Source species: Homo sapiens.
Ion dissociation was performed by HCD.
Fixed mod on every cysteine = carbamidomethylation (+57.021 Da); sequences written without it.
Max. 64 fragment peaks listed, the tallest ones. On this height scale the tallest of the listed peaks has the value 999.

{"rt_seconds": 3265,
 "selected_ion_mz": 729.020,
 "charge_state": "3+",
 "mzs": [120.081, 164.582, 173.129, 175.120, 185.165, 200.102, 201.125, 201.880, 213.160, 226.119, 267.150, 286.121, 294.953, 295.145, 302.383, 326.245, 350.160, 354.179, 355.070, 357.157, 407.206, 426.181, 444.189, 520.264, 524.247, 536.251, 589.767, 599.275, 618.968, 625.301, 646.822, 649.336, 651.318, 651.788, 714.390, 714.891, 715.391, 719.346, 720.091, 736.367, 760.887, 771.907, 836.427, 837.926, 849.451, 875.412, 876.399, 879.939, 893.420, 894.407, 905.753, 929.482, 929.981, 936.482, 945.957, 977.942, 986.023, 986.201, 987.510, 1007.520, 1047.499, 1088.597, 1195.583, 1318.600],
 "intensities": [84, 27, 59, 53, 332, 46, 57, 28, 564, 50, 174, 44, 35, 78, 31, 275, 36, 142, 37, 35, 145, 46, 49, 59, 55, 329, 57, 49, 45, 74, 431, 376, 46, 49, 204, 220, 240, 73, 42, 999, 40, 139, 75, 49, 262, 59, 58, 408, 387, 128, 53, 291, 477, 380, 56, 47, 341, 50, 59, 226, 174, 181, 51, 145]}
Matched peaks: 736.367 y6+, 646.822 y12++, 893.420 b8+, 936.482 y8+, 649.336 y5+, 536.251 y4+, 849.451 y7+, 1007.520 y9+, 267.150 a2+, 1047.499 b10+, 407.206 y3+, 1318.600 b13-H2O+, 354.179 internal PQQ, 120.081 F immonium, 295.145 b2+, 719.346 y6-NH3+, 875.412 b8-H2O+, 173.129 internal SL-CO, 876.399 b8-NH3+, 201.125 internal SL, 945.957 y18++, 175.120 y1+, 1195.583 y11+, 226.119 internal PQ, 444.189 internal PGMAS, 286.121 internal PGM, 357.157 internal PGMA
Possible sequences: {"FFPQQSGTPGMASLSLETMR": "99%"}
PTMs: none | Molecular formula: C95H149N25O30S2 | Calculated monoisotopic mass: 2184.0344 Da | Bonds covered: 12 of 19 | Organism: Homo sapiens | Neutral mass: 2184.038 Da